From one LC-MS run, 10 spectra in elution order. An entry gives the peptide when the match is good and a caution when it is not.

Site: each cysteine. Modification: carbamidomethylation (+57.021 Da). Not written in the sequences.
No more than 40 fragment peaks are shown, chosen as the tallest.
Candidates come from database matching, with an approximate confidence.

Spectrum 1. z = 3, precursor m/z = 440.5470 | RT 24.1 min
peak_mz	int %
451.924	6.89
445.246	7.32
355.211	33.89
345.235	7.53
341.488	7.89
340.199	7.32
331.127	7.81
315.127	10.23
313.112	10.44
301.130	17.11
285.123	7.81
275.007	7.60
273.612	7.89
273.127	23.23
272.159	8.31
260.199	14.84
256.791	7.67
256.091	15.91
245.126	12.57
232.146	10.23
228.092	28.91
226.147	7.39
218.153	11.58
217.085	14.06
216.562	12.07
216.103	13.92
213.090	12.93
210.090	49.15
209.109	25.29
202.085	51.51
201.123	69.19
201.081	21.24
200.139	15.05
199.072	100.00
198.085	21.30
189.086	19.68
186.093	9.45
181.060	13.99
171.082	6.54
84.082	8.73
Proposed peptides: no reliable match
Observed mass: 1318.619 Da

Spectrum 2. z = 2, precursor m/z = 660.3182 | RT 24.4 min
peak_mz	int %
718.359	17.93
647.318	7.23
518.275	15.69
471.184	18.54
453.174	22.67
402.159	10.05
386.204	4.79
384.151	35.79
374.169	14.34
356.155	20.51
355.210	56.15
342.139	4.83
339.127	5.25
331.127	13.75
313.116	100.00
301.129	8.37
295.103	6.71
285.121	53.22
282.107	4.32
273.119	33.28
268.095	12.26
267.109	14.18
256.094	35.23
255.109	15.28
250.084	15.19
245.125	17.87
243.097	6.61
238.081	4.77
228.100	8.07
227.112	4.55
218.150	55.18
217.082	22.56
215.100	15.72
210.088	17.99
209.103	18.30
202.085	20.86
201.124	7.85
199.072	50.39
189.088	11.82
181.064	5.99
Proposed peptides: {"ESGGASLAEYHAK": "confident, 99%"}
Elemental formula: C56H86N16O21
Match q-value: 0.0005
Observed mass: 1318.622 Da
Residues the ladder does not order: E1-S2, S6-L7, A12-K13
Peak annotations: y2 at 218.150, y3 at 355.210, y4 at 518.275, y5 at 647.318, y6 at 718.359, b2 at 217.082, b4 at 331.127, b5 at 402.159, y2-NH3 at 201.124, b2-H2O at 199.072, b3-H2O at 256.094, b4-H2O at 313.116, b5-H2O at 384.151, b6-H2O at 471.184, a2 at 189.088, a5 at 374.169, int. SGG at 202.085, int. HA at 209.103, int. SGGA at 273.119, int. YH at 301.129

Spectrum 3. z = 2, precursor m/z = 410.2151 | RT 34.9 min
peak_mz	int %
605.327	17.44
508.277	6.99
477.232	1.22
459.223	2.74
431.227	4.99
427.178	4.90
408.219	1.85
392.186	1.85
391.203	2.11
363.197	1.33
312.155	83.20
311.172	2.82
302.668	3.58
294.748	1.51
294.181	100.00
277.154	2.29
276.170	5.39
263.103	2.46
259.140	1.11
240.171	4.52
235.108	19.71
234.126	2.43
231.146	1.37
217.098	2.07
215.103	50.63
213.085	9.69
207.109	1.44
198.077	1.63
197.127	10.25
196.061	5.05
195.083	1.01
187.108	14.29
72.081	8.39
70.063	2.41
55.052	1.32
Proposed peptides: none found
Observed mass: 818.416 Da

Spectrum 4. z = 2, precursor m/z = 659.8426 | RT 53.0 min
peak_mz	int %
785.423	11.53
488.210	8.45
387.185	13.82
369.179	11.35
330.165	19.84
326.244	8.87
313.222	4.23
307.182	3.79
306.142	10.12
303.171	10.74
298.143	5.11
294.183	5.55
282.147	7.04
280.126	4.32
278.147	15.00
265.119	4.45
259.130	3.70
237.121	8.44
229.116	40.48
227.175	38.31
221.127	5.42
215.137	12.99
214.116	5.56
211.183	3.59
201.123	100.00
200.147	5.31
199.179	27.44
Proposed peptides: {"DLTGFPASLNQR": "fairly confident, 90%"}
Elemental formula: C57H91N17O19
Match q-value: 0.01
Observed mass: 1317.671 Da
Residues the ladder does not order: D1-L2, P6-R12
Peak annotations: y7 at 785.423, b2 at 229.116, b3 at 330.165, b4 at 387.185, b4-H2O at 369.179, a2 at 201.123, int. TGF at 306.142

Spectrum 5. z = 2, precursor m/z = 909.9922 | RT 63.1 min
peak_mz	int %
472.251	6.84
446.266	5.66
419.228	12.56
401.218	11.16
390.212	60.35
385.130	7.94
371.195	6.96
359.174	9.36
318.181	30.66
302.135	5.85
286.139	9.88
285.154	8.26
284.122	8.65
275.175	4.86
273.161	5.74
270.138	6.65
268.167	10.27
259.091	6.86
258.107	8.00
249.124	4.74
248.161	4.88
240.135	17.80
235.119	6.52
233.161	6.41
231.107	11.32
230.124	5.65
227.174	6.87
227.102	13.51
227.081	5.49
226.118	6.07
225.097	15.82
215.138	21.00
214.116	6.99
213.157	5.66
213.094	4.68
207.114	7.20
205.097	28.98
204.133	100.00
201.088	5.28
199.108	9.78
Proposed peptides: {"GFLTAEEKGLVNGLWGK": "fairly confident, 90%"}
Elemental formula: C84H131N21O24
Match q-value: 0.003
Observed mass: 1817.970 Da
Residues the ladder does not order: G1-F2, A5-L14, G16-K17
Peak annotations: y2 at 204.133, y3 at 390.212, b2 at 205.097, b3 at 318.181, b4 at 419.228, b4-H2O at 401.218, b5-H2O at 472.251, int. AE at 201.088, int. VN at 214.116, int. LT at 215.138, int. EE at 259.091, int. TAE-H2O at 284.122, int. NGL at 285.154, int. TAE at 302.135

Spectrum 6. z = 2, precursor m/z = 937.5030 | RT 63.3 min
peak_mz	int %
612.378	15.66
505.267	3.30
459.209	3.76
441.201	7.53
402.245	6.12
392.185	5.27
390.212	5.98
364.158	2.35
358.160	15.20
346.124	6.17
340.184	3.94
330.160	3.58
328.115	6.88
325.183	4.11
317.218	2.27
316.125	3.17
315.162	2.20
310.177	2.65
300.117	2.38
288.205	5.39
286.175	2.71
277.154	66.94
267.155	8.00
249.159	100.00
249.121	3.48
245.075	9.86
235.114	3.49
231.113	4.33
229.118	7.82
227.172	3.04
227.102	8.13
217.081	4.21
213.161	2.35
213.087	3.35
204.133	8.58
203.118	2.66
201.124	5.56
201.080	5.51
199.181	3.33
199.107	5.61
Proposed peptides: {"LYIDETVNSNIPINLR": "tentative, 45%"}
Observed mass: 1872.991 Da
Peak annotations: y2 at 288.205, y3 at 402.245, y5 at 612.378, b2 at 277.154, b4 at 505.267, a2 at 249.159, int. TV at 201.124, int. DE-CO at 217.081, int. ID at 229.118, int. DE at 245.075, int. NSN at 316.125, int. DET-H2O at 328.115, int. DET at 346.124, int. IDE at 358.160, int. IDET at 459.209

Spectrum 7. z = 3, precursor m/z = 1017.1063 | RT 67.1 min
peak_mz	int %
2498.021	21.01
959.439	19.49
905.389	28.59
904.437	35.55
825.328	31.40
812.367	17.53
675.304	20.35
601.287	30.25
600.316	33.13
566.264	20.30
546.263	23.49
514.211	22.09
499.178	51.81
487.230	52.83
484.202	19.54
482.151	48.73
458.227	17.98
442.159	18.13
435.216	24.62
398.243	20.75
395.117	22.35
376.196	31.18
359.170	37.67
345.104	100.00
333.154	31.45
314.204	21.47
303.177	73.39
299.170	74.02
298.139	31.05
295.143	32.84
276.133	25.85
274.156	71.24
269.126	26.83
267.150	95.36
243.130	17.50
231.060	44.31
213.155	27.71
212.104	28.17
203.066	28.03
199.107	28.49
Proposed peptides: {"DDNPGFGQLVTPEADAMCTAFHENEQR": "fairly confident, 90%"}
Elemental formula: C127H189N37O47S2
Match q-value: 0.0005
Observed mass: 3048.297 Da
Residues the ladder does not order: F6-C18, T19-A20, N24-E25, Q26-R27
Peak annotations: y2 at 303.177, y4 at 546.263, y5 at 675.304, y6 at 812.367, y7 at 959.439, y9²⁺ at 566.264, b2 at 231.060, b3 at 345.104, b4 at 442.159, b5 at 499.178, b5-NH3 at 482.151, a2 at 203.066, int. NPG at 269.126, int. PEA at 298.139, int. GQL at 299.170, int. FGQ at 333.154, int. PGFG at 359.170, int. GQLV at 398.243, int. PEADA at 484.202, int. PGFGQ at 487.230, int. PGFGQL at 600.316

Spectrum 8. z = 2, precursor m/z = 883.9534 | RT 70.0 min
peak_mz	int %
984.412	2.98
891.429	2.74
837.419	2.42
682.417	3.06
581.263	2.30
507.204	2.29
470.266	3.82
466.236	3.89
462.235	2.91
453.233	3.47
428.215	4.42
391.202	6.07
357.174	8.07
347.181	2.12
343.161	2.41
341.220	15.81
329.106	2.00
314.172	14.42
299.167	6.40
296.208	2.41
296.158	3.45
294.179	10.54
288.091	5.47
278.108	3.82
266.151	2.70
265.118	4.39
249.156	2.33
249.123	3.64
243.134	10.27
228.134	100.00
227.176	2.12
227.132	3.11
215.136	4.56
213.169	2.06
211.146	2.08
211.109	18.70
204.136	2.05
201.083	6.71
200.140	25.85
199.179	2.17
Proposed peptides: {"LNLEAINYLAADGDFK": "fairly confident, 90%"}
Elemental formula: C80H123N19O26
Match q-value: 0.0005
Observed mass: 1765.892 Da
Residues the ladder does not order: L1-N2, A5-A11, G13-D14, F15-K16
Peak annotations: y2 at 294.179, y4 at 466.236, y5 at 581.263, b2 at 228.134, b3 at 341.220, b4 at 470.266, y3-H2O at 391.202, b2-NH3 at 211.109, b4-NH3 at 453.233, a2 at 200.140, int. LE at 243.134, int. LEA at 314.172, int. NLEA at 428.215, int. AINY at 462.235

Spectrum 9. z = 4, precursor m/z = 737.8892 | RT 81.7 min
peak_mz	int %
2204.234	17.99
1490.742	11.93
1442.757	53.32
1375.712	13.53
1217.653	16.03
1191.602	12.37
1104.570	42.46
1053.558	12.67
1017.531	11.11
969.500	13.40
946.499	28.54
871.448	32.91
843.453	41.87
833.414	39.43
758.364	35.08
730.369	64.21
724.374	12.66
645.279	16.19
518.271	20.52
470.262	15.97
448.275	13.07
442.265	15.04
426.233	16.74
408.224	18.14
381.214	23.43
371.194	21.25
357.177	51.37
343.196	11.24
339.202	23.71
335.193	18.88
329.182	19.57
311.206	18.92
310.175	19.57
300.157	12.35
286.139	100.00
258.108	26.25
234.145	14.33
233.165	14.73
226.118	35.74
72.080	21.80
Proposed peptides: {"VADALTTAVAHLDDLPGALSALSDLHAYK": "fairly confident, 90%"}
Elemental formula: C131H210N34O43
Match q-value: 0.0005
Observed mass: 2947.528 Da
Residues the ladder does not order: V1-D3, T6-L15, P16-A18, S23-L25, Y28-K29
Peak annotations: y2 at 310.175, y3 at 381.214, y4 at 518.271, y7 at 833.414, y8 at 946.499, y9 at 1017.531, y10 at 1104.570, y11 at 1217.653, y14 at 1442.757, b3 at 286.139, b4 at 357.177, b5 at 470.262, a4 at 329.182, a5 at 442.265, int. PGA at 226.118, int. ADA at 258.108, int. DAL at 300.157, int. LPGA at 339.202, int. TAVA at 343.196, int. ADAL at 371.194, int. PGALS at 426.233, V immonium at 72.080

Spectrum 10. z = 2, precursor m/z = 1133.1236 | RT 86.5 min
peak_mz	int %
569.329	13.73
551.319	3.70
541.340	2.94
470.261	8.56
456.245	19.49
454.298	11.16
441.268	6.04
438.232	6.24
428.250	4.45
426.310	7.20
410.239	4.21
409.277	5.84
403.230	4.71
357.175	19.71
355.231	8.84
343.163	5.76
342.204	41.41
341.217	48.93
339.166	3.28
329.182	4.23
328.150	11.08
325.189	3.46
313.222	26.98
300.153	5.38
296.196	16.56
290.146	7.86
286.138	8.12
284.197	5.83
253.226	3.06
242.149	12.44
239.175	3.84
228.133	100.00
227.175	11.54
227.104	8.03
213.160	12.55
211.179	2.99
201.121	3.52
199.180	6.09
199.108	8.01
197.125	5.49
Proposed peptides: {"GAVLLDLPETSLAGVANQLLDR": "fairly confident, 90%"}
Elemental formula: C99H169N27O33
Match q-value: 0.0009
Observed mass: 2264.233 Da
Residues the ladder does not order: G1-V3, L7-L19, D21-R22
Peak annotations: y2 at 290.146, y3 at 403.230, b3 at 228.133, b4 at 341.217, b5 at 454.298, b6 at 569.329, b6-H2O at 551.319, a4 at 313.222, a5 at 426.310, int. LAG at 242.149, int. AVL at 284.197, int. PET at 328.150, int. SLAG at 329.182, int. LLD at 342.204, int. QLL at 355.231, int. VLLD at 441.268, int. QLLD at 470.261

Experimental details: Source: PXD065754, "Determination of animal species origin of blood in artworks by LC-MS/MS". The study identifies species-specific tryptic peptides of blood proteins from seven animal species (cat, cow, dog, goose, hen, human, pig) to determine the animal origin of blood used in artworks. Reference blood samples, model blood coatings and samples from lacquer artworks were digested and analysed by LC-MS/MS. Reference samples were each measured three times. Experimental condition: extract: tryptic peptide digest. The digest was prepared with trypsin. Instrument = timsTOF HT.